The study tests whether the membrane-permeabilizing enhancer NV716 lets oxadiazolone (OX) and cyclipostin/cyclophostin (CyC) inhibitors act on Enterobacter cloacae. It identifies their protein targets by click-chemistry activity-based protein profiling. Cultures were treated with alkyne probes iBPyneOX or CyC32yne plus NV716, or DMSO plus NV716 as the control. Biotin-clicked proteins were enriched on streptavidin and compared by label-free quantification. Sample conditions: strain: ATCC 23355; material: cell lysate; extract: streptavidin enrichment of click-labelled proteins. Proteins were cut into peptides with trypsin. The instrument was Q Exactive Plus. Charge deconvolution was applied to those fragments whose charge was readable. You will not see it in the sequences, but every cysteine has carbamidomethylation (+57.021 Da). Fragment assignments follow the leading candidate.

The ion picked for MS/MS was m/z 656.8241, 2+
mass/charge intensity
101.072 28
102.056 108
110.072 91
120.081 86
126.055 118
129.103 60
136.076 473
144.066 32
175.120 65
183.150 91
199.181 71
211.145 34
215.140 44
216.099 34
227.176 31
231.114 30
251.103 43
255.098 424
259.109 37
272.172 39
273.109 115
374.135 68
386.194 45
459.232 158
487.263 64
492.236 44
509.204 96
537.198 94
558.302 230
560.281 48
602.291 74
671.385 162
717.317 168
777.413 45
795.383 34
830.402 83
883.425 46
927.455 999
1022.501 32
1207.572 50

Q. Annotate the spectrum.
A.
175.120 y1 +R
272.172 y2 +P
487.263 y4 +NT
602.291 y5 +D
717.317 y6 +D
830.402 y7 +I
927.455 y8 +P
144.066 b1 +[Acetyl]-T
273.109 b2 +E
386.194 b3 +L
255.098 b2-H2O
183.150 internal LP-CO
211.145 internal LP
216.099 internal NT
102.056 immonium E

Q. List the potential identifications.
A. [Acetyl]-TELPIDDNTPR [0.99]

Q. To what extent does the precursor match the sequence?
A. Error in ppm: +2.3 (calculated m/z 656.8226).

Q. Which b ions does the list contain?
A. b1, b2 and b3.

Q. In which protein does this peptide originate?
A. Transcriptional regulatory protein BaeR (baeR, A0A7H8UFC0), residues 2 to 12; it is shared, with other genes numbering 1.

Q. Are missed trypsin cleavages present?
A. Zero.